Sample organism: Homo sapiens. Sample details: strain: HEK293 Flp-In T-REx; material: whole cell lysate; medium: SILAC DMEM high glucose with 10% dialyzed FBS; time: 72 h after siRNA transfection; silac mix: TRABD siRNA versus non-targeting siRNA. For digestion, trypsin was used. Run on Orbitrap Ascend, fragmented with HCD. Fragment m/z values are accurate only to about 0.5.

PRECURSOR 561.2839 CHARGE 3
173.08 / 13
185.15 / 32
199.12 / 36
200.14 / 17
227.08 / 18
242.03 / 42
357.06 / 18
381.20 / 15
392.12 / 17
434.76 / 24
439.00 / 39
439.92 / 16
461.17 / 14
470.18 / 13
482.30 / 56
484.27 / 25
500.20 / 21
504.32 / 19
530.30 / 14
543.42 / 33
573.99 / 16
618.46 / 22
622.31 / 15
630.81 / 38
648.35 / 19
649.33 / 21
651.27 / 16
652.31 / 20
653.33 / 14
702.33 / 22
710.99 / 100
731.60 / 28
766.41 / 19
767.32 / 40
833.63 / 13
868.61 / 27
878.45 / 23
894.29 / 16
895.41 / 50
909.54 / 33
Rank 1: GGFC[Carbamidomethyl]NFMHLK[Label:13C(6)15N(2)]PISR[Label:13C(6)15N(4)]
Certainty: almost certain
Modified residues: carbamidomethylation on C4, a heavy SILAC label on K10 and a heavy SILAC label on R14
Formula: C62[13C]12H114N16[15N]6O18S2
Precursor mass error: -2.9 ppm
Bond coverage: 9 of 13
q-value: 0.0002
Observed mass: 1680.830 Da
Peak labels: 185.15 [y1]; 482.30 [y4]; 618.46 [y5]; 731.60 [y6]; 868.61 [y7]; 434.76 [y7++]; 573.99 [y9++]; 630.81 [y10++]; 710.99 [y11++]; 649.33 [b11++]; 500.20 [y8++ or b13+++]